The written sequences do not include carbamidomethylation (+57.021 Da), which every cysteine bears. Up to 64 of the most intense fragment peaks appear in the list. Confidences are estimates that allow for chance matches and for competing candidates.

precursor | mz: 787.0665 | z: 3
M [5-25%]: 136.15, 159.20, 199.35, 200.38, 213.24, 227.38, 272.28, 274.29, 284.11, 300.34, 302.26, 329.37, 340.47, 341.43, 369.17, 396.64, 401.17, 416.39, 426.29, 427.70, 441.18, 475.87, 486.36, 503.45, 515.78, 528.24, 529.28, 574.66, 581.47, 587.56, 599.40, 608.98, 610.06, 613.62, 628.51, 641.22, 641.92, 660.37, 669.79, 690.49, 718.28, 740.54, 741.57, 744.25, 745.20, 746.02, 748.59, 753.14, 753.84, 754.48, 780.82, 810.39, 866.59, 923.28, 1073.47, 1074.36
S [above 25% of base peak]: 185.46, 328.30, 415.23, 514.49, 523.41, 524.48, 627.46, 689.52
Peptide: LVDWIILQCAEDIEHPPPGR with an M+1 precursor - 45%; or LVDWIILQ(+0.98)CAEDIEHPPPGR - 40%
Measured neutral mass: 2358.178 Da (M+1 peak)
Assigned peaks (first sequence):
imm W	159.20
a2	185.46
b2	213.24
a3	300.34
b3	328.30
y4	426.29
a4	486.36
b4	514.49
y5	523.41
y5 iso1	524.48
b5	627.46
b5 iso1	628.51
y6	660.37
y12++	689.52
b6	740.54
b6 iso1	741.57
y13++	753.84
precursor-H2O+++	780.82
y15++	866.59
y16++	923.28
y18++	1073.47

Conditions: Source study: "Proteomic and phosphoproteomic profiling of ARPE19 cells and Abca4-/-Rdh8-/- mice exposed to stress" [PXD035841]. The study's record names Homo sapiens and Mus musculus. Experimental condition: genotype: Abca4-/-Rdh8-/- double knockout; material: retina. Proteins were subjected to digestion with trypsin. The peptide ions were fragmented by HCD; the mass spectrometer was Orbitrap Fusion Lumos. Fragment tolerance: 0.5 m/z.